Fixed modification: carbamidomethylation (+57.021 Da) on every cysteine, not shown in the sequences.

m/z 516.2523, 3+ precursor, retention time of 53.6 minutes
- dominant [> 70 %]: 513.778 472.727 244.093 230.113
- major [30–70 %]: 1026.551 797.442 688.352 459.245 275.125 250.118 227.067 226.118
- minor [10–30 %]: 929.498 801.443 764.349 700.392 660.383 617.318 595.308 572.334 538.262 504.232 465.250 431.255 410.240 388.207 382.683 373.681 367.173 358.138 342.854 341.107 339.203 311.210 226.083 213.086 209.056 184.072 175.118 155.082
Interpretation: DQNYPGAIAIHHPN (0.99)
PTMs: none; Theoretical neutral mass: 1545.7324 Da; Bonds covered: 10 of 13; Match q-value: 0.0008; Source protein: Protease 1 (P15636); Protein positions: 343-356; Species: Achromobacter lyticus; Neutral mass: 1545.735 Da; Peptide ends: one end was not made by the enzyme
Assigned peaks: 230.113 is y2+ | 367.173 is y3+ | 504.232 is y4+ | 617.318 is y5+ | 688.352 is y6+ | 801.443 is y7+ | 929.498 is y9+ | 465.250 is y9++ | 1026.551 is y10+ | 513.778 is y10++ | 595.308 is y11++ | 244.093 is b2+ | 358.138 is b3+ | 213.086 is y2-NH3+ | 226.083 is b2-H2O+ | 227.067 is b2-NH3+ | 341.107 is b3-NH3+ | 155.082 is int. PG | 226.118 is int. PGA | 275.125 is int. HH | 339.203 is int. PGAI | 388.207 is int. IHH | 410.240 is int. PGAIA | 459.245 is int. AIHH

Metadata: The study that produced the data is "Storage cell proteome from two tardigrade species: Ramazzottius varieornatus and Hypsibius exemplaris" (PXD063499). The study covers Ramazzottius varieornatus and Hypsibius exemplaris. The sample: material: storage cells; treatment: starved 48 h. Cleavage enzyme: trypsin. Note that the data were acquired on Orbitrap Exploris 480 with HCD fragmentation.